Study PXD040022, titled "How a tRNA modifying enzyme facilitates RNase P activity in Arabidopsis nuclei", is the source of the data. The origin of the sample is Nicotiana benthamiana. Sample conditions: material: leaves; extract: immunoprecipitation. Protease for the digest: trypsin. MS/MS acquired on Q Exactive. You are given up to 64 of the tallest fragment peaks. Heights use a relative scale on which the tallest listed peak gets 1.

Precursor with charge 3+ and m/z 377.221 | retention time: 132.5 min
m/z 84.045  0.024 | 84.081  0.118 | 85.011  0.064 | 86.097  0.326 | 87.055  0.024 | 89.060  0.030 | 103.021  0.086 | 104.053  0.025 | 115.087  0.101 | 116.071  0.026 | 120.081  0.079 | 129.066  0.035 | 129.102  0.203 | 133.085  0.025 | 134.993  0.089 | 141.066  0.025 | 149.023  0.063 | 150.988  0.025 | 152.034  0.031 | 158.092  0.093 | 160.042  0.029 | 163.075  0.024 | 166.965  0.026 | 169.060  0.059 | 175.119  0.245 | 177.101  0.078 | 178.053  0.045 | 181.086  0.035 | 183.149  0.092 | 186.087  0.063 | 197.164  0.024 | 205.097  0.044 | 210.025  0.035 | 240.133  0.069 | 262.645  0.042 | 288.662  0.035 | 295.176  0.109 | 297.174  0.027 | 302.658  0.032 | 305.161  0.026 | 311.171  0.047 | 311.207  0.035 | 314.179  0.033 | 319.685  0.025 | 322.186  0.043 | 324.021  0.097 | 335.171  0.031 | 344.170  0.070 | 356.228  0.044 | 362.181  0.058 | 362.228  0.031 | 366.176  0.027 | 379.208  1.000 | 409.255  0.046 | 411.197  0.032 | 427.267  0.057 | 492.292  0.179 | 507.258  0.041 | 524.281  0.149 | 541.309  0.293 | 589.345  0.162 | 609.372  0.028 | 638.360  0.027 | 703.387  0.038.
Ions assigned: 175.119: y1 +R, 322.186: y2 +F, 379.208: y3 +G, 492.292: y4 +L, 589.345: y5 +P, 295.176: y5^2, 703.387: y6 +N, 186.087: b2 +GQ, 314.179: b3 +K, 427.267: b4 +I, 541.309: b5 +N, 638.360: b6 +P, 319.685: b6^2, 305.161: y2-NH3, 362.181: y3-NH3, 169.060: b2-NH3, 409.255: b4-H2O, 524.281: b5-NH3, 262.645: b5-NH3^2, 311.171: b6-NH3^2, 158.092: a2, 177.101: GF-CO internal, 205.097: GF internal, 356.228: KIN internal, 84.045: immonium Q-NH3, 84.081: immonium K-NH3, 86.097: immonium L/I, 87.055: immonium N, 120.081: immonium F
Match: GQKINPLGFR
Confidence: toss-up
Other candidates: GQKINPIGFR (toss-up)
Leucine and isoleucine cannot be told apart here.
Measured neutral mass: 1128.641 Da